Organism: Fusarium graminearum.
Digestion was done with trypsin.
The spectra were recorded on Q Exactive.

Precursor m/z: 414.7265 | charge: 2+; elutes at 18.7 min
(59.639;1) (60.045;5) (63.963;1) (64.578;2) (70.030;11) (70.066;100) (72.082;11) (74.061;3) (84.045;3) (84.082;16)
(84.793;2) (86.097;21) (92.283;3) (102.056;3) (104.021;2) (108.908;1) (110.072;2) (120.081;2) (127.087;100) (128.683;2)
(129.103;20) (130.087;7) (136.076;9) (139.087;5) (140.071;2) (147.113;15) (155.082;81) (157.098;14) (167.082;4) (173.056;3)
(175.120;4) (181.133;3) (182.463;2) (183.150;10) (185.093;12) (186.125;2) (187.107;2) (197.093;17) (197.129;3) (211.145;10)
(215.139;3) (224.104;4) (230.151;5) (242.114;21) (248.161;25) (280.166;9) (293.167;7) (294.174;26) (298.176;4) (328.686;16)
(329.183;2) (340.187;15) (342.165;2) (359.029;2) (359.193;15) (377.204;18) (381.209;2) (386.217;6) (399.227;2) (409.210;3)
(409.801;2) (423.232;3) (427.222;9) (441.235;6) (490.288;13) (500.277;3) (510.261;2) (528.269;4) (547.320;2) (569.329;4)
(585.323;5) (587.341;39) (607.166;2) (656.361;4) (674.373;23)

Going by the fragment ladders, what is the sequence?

Precursor neutral mass is 827.438 Da (m/z 414.7265, charge state 2+).

y series, reading in from the C-terminus, initial value water plus a proton (19.018):
y1 147.113: +128.095 = K
y2 248.161: +101.048 = T
y3 377.204: +129.043 = E
y4 490.288: +113.084 = L/I
y5 587.341: +97.053 = P
y6 674.373: +87.032 = S
Spacing between the final y ion and MH+: 154.07 = a mass that would fit G + P

In the b series, reading runs from the N-terminus and begins at a proton (1.007):
b2 155.082: +154.075 = a mass that would fit G + P
b3 242.114: +87.032 = S

From these steps alone: (154.075 Da)SPLETK. I and L are not distinguished.

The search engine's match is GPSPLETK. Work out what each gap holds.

The gap of 154.075 is GP, calculated 154.074.
Its calculated mass is 827.439 Da, and the precursor gives 827.438.

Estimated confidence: 99%
Peak labels:
60.045	Imm-S
70.066	Imm-P
74.061	Imm-T
84.045	Imm-E-H2O
84.082	Imm-K-NH3
86.097	Imm-L/I
102.056	Imm-E
127.087	a(2)
129.103	y(1)-H2O
130.087	y(1)-NH3
147.113	y(1)
155.082	b(2)
157.098	internal PS-CO
167.082	internal PS-H2O
183.150	internal PL-CO
185.093	internal PS
211.145	internal PL
224.104	b(3)-H2O
230.151	y(2)-H2O
242.114	b(3)
248.161	y(2)
280.166	internal SPL-H2O
294.174	y(5)++
298.176	internal SPL
328.686	y(6)-H2O++
340.187	internal PLE
359.193	y(3)-H2O
377.204	y(3)
386.217	y(7)++
427.222	internal SPLE
441.235	internal PLET
490.288	y(4)
569.329	y(5)-H2O
587.341	y(5)
656.361	y(6)-H2O
674.373	y(6)